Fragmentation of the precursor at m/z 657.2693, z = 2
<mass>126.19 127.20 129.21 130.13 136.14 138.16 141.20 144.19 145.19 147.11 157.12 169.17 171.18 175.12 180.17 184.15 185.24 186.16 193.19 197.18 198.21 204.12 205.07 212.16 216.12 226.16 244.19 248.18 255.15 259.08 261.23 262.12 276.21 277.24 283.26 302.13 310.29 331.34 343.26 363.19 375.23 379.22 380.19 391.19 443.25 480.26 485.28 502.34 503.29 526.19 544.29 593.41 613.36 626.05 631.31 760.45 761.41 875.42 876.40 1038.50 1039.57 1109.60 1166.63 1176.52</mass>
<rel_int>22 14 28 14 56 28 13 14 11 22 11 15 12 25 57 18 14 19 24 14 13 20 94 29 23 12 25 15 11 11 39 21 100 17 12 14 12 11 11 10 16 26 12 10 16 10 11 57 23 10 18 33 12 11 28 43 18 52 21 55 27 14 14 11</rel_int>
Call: M(ox)GAYDEEPETR [99%]
PTMs: oxidation on M1
Elemental formula: C53H80N14O23S
Precursor error: -0.1 ppm
Intensity explained: 46%
Backbone bonds with an ion: 9 of 10
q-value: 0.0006
Protein's organism: Apis mellifera
Specificity: one end was not made by the enzyme
Peak assignments:
y2: 276.21
b2: 205.07
y4: 502.34
immonium Y: 136.14
y8: 1038.50
y7: 875.42
y6: 760.45
y5: 631.31
y8 13C: 1039.57
y1: 175.12
y4 13C: 503.29
y7 13C: 876.40
y6 13C: 761.41
a3: 248.18
y9: 1109.60
y10: 1166.63
y5-H2O: 613.36
y4-NH3: 485.28
y1-H2O: 157.12

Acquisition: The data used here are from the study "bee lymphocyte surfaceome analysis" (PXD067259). The sample material stems from Apis mellifera. The sample: material: hemocytes; extract: cell-surface tryptic shaving peptides. Enzyme: trypsin. Recorded with HCD fragmentation (instrument: Orbitrap Exploris 240). The fragment scans are low resolution (about ±0.5 m/z).